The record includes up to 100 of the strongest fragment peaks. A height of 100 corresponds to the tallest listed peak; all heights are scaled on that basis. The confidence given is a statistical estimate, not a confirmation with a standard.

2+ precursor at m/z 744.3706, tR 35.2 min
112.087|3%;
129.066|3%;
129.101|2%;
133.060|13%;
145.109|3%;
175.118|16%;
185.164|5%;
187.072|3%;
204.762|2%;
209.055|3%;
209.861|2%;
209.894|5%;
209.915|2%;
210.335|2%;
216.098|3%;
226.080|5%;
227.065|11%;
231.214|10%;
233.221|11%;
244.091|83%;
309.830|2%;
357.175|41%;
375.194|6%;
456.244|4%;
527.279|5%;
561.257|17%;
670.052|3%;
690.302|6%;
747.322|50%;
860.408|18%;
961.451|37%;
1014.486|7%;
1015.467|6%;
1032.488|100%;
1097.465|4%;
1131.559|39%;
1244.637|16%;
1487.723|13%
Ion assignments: y1 +R (175.118), y3 +AE (375.194), y5 +GE (561.257), y6 +E (690.302), y7 +G (747.322), y8 +L (860.408), y9 +T (961.451), y10 +A (1032.488), y11 +V (1131.559), y12 +L (1244.637), b2 +DQ (244.091), b3 +L (357.175), b4 +V (456.244), b5 +A (527.279), y10-18 (1014.486), y10-17 (1015.467), b2-18 (226.080), b2-17 (227.065), a2 (216.098), p (1487.723), GE internal (187.072), Imm-R-17 (112.087)
What it could be:
  DQLVATLGEGEAER, 99%
Mods: none
Theoretical neutral mass: 1486.7264 Da
Precursor mass error: +0.2 ppm
Matched intensity: 87%
Cleavages seen: 10 of 13
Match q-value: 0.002
Observed mass: 1486.727 Da

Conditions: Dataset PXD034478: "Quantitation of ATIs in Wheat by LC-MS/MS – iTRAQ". The study covers Triticum aestivum and Triticum turgidum subsp. durum. Sample conditions: material: wholemeal flour (grain); extract: total extractable protein (50% 1-propanol, Tris-HCl, DTT), tryptic peptides; itraq mix: control cultivar (114, 116) and ATI-silenced line (115, 117). The proteins were cleaved with trypsin. The data come from Q Exactive HF.